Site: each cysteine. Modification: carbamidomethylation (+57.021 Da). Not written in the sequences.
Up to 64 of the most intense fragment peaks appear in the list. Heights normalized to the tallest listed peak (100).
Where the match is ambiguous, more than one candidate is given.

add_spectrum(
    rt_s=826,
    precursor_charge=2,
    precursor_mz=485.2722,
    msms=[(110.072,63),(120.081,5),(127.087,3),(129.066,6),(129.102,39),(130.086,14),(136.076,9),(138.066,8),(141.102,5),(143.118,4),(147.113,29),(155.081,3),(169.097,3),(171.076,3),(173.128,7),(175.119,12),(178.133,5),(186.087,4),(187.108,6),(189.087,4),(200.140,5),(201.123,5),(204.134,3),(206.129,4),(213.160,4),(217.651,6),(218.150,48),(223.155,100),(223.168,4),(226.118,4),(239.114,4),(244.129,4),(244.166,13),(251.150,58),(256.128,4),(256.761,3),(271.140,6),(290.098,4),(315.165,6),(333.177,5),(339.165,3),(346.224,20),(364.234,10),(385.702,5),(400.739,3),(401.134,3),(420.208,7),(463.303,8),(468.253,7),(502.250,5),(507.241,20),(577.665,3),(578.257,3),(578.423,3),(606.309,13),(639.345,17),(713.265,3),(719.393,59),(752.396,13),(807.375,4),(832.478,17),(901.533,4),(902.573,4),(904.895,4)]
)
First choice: HILVSSDAK
Estimated confidence: secure, 99%
Modified residues: none | Theoretical neutral mass: 968.5291 Da | Precursor error: +0.8 ppm | Intensity explained: 73% | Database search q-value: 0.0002 | Source protein: WD40/YVTN repeat-like-containing domain (A0A0F7SMG3) | Protein's organism: Phaffia rhodozyma | Order not shown by the fragments: none
Annotated peaks:
y1	147.113
y2	218.150
y3	333.177
y4	420.208
y5	507.241
y6	606.309
y7	719.393
y8	832.478
b2	251.150
b3	364.234
b4	463.303
b7	752.396
y1-H2O	129.102
y1-NH3	130.086
y2-H2O	200.140
y2-NH3	201.123
y3-H2O	315.165
b3-H2O	346.224
a2	223.155
internal VS-H2O	169.097
internal VS	187.108
internal LV	213.160
internal SSD	290.098
immonium H	110.072

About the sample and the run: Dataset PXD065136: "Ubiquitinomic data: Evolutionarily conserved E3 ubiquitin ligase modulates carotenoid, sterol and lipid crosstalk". Source species: Phaffia rhodozyma. Proteins were extracted from 12 h cultures in urea buffer, alkylated with iodoacetamide, digested with trypsin and desalted on C18. K-ε-GG peptides were enriched by antibody. Analysis used nanoLC C18 on a Q Exactive HF-X in positive mode, DDA top20 with HCD. Sample conditions: strain: CBS 6938; material: cells; time: 12 h culture; extract: K-ε-GG ubiquitin remnant peptide enrichment. Proteins were proteolysed with trypsin. The peptide ions were fragmented by HCD; the mass spectrometer was Q Exactive HF-X.